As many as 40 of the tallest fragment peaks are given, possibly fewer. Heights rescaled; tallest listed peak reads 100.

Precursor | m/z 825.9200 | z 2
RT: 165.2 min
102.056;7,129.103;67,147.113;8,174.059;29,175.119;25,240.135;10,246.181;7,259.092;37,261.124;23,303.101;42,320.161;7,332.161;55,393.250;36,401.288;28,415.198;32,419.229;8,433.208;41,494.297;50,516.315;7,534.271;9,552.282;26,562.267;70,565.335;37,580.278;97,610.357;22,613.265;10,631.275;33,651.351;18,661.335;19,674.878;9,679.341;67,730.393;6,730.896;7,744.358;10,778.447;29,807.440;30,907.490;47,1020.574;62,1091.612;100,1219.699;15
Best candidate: [Acetyl]-MEEKALEVYDLIR [0.90]
Modified residues: acetylation on the N-terminus
Chemical formula: C73H119N17O24S
Calculated monoisotopic mass: 1649.8335 Da
Precursor error: -4.9 ppm
Explained intensity: 39%
Cleavages seen: 10 of 12
Species: Homo sapiens
Identified fragments:
102.056;7 E immonium,129.103;67 none,147.113;8 none,174.059;29 b1,175.119;25 y1,240.135;10 none,246.181;7 none,259.092;37 none,261.124;23 none,303.101;42 b2,320.161;7 none,332.161;55 none,393.250;36 none,401.288;28 y3,415.198;32 none,419.229;8 none,433.208;41 none,494.297;50 none,516.315;7 y4,534.271;9 none,552.282;26 none,562.267;70 none,565.335;37 none,580.278;97 none,610.357;22 y10(2+),613.265;10 b5-18,631.275;33 b5,651.351;18 none,661.335;19 none,674.878;9 y11(2+),679.341;67 none,730.393;6 y12-18(2+),730.896;7 y12-18(2+) M+1,744.358;10 b6,778.447;29 y6,807.440;30 none,907.490;47 y7,1020.574;62 y8,1091.612;100 y9,1219.699;15 y10

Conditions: In terms of species, the sample is from Homo sapiens. Recorded for this sample: strain: K562; material: cytoplasmic fraction; extract: total protein; method: nanoLC-MS/MS Q Exactive Plus, data-dependent. Fragmentation was carried out by HCD.